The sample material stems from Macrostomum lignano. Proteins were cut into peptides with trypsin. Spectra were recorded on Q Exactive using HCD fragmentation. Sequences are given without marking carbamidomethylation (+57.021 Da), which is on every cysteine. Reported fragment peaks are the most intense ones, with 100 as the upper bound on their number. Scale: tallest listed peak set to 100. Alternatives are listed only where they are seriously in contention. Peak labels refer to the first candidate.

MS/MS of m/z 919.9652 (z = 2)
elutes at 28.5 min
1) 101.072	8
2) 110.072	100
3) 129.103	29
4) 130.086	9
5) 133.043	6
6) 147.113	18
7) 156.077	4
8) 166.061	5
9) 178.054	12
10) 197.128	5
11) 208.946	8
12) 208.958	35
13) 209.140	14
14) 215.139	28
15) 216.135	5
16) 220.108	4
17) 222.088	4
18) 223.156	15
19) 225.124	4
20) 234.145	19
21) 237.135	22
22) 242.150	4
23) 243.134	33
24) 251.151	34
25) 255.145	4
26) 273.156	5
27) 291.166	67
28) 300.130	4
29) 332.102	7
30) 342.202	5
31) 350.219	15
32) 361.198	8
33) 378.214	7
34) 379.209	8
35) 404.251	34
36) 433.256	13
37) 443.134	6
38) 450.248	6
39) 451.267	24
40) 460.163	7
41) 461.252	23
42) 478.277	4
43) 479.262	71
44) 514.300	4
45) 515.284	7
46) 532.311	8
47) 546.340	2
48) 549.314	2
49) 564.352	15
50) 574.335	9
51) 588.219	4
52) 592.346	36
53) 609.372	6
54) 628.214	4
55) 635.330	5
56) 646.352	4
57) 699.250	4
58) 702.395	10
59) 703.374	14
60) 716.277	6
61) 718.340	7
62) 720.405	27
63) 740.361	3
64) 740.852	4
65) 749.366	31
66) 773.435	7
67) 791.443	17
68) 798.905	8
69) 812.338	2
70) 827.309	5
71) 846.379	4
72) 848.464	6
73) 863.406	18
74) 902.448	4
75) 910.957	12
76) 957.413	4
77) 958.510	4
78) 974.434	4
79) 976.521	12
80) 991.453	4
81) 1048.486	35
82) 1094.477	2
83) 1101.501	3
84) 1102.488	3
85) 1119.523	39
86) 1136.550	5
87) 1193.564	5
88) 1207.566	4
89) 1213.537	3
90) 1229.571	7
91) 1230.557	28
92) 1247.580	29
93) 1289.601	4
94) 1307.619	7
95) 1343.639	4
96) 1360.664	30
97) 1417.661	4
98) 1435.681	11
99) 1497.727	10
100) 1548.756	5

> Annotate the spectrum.
147.113 [y1 +K], 234.145 [y2 +S], 291.166 [y3 +G], 404.251 [y4 +I], 532.311 [y5 +Q], 646.352 [y6 +N], 703.374 [y7 +G], 863.406 [y8 +C], 1048.486 [y10 +GQ], 1119.523 [y11 +A], 1247.580 [y12 +Q], 1360.664 [y13 +L], 1497.727 [y14 +H], 749.366 [y14++], 798.905 [y15++ +V], 243.134 [b2 +EI], 342.202 [b3 +V], 479.262 [b4 +H], 592.346 [b5 +L], 720.405 [b6 +Q], 791.443 [b7 +A], 848.464 [b8 +G], 976.521 [b9 +Q], 1136.550 [b10 +C], 1193.564 [b11 +G], 1307.619 [b12 +N], 1435.681 [b13 +Q], 718.340 [b13++], 1548.756 [b14 +I], 129.103 [y1-H2O], 130.086 [y1-NH3], 216.135 [y2-H2O], 273.156 [y3-H2O], 514.300 [y5-H2O], 515.284 [y5-NH3], 846.379 [y8-NH3], 974.434 [y9-NH3], 1102.488 [y11-NH3], 1229.571 [y12-H2O], 1230.557 [y12-NH3], 1343.639 [y13-NH3], 740.361 [y14-H2O++], 740.852 [y14-NH3++], 225.124 [b2-H2O], 461.252 [b4-H2O], 574.335 [b5-H2O], 702.395 [b6-H2O], 773.435 [b7-H2O], 958.510 [b9-H2O], 1289.601 [b12-H2O], 1417.661 [b13-H2O], 215.139 [a2], 451.267 [a4], 564.352 [a5], 910.957 [p-H2O++], 209.140 [VH-CO internal], 223.156 [HL-CO internal], 237.135 [VH internal], 242.150 [LQ internal], 251.151 [HL internal], 300.130 [GNQ internal], 332.102 [CGN internal], 350.219 [IVH internal], 379.209 [HLQ internal], 450.248 [HLQA internal], 460.163 [QCGN internal], 478.277 [VHLQ internal], 101.072 [immonium Q], 110.072 [immonium H], 133.043 [immonium C(cam)]

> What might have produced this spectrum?
EIVHLQAGQCGNQIGSK (confidence 0.99)

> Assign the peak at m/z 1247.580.
The peak at m/z 1247.580 is the ion y12, which here means the last 12 residues (QAGQCGNQIGSK), charge 1+.